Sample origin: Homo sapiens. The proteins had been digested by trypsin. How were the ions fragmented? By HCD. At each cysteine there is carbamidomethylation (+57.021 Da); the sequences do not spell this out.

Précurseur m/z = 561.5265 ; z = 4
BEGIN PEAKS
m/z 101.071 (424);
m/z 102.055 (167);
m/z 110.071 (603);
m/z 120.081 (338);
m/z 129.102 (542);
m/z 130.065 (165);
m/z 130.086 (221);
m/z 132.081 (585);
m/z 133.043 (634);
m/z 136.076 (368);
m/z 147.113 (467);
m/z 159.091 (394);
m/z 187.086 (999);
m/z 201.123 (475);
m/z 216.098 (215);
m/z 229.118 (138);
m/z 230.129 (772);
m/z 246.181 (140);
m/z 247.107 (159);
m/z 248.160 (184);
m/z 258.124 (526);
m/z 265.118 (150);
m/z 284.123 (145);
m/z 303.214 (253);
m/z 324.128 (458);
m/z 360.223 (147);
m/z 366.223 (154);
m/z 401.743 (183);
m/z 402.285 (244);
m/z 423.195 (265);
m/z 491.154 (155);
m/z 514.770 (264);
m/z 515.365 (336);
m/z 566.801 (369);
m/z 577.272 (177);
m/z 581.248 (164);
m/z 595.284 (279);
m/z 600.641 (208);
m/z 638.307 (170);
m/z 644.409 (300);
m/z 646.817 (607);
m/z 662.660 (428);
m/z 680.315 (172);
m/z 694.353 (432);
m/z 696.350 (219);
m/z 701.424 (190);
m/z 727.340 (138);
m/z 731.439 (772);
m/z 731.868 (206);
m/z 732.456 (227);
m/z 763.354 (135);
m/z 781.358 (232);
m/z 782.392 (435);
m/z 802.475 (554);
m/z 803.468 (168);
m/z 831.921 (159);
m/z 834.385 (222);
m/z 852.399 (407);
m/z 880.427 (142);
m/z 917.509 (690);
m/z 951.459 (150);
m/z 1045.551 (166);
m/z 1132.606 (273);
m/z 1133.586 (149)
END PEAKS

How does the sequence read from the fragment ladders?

The neutral mass calculated from the precursor m/z 561.5265 and charge 4+ is 2242.077 Da.

For the y series, read from the C-terminus and start from water plus a proton (19.018):
y1 147.113: +128.095 = K
y2 303.214: +156.101 = R
y3 402.285: +99.071 = V
y4 515.365: +113.080 = L/I
y5 644.409: +129.044 = E
y6 731.439: +87.030 = S
y7 802.475: +71.036 = A
y8 917.509: +115.034 = D
y9 1045.551: +128.042 = Q
From the final y ion to the whole peptide (MH+): 1197.53 = a gap (residues unknown)

From the N-terminus, the b series, with one proton (1.007) as its origin:
b2 258.124: +257.117 = possibly A + W, or E + Q
b? 581.248: +323.124 = possibly H + W
b? 680.315: +99.067 = V
b? 781.358: +101.043 = T
b? 852.399: +71.041 = A
b? 951.459: +99.060 = V

Joining the ladders at b 951.459 and y 1045.551: 247.08 = possibly C(+57.02) + S

From these steps alone: {257.117}{323.124}VTAV{247.08}QDASELVRK. Read L as L or I.

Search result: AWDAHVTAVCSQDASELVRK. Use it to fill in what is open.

AW weighs 257.116, for the gap of 257.117.
DAH weighs 323.123, for the gap of 323.124.
C(+57.02)S weighs 247.063, for the gap of 247.08.
Calculated mass 2242.080 Da; observed 2242.077 Da.

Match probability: 0.99
Identified fragments: 101.071: immonium Q, 102.055: immonium E, 110.071: immonium H, 129.102: y1-H2O, 130.086: y1-NH3, 133.043: immonium C(cam), 147.113: y1, 159.091: immonium W, 201.123: internal VT, 216.098: internal SQ, 230.129: a2, 258.124: b2, 303.214: y2, 324.128: internal DAH, 366.223: y6++, 401.743: y7++, 402.285: y3, 423.195: internal DAHV, 491.154: internal CSQD, 514.770: y9-NH3++, 515.365: y4, 566.801: y10++, 581.248: b5, 600.641: y16+++, 638.307: y11-NH3++, 644.409: y5, 646.817: y11++, 662.660: y18+++, 680.315: b6, 696.350: y12++, 731.439: y6, 731.868: y13++, 763.354: b7-H2O, 781.358: b7, 782.392: y14++, 802.475: y7, 831.921: y15++, 834.385: b8-H2O, 852.399: b8, 917.509: y8, 951.459: b9, 1045.551: y9, 1132.606: y10